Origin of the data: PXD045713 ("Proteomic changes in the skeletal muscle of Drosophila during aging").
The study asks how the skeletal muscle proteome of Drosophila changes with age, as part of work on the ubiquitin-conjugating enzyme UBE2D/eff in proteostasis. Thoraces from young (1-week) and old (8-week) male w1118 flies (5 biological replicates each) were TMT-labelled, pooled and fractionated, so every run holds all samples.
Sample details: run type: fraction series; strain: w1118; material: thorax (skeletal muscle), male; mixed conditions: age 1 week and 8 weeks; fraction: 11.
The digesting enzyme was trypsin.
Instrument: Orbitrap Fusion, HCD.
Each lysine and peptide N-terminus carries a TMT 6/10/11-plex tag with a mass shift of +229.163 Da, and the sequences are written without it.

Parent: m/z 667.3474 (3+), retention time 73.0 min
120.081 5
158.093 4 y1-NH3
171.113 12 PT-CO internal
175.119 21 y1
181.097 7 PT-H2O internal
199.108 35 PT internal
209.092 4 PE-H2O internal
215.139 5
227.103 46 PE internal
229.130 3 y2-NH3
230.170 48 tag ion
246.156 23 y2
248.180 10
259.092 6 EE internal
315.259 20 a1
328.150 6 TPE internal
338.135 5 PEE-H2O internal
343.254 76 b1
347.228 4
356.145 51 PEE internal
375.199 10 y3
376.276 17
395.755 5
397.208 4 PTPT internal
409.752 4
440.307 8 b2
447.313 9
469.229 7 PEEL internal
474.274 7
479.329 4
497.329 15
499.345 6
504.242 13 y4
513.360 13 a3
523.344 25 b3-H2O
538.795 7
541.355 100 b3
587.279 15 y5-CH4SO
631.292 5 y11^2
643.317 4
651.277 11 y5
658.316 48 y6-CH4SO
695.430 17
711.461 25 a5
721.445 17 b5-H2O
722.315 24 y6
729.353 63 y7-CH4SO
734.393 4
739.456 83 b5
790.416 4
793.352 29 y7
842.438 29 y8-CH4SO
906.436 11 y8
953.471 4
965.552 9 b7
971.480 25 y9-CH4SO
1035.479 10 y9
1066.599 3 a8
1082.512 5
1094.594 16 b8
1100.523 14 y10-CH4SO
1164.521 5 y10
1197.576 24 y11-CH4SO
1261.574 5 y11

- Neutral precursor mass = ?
  1999.020 Da. Working: subtract the proton mass 1.00728 from the m/z, then multiply by 3.

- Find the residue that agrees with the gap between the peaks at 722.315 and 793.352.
  The match is alanine (A): gap 71.037, residue mass 71.037.

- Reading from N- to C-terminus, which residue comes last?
  It is arginine (R).

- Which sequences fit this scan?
  LPTPTPEELAAM(ox)EEAR, very strong, 99%

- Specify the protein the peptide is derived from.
  Tropomyosin-1, isoforms 33/34 (Tm1, P49455), residues 301 to 316.

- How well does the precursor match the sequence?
  The calculated m/z is 667.3451, so the error is +3.4 ppm.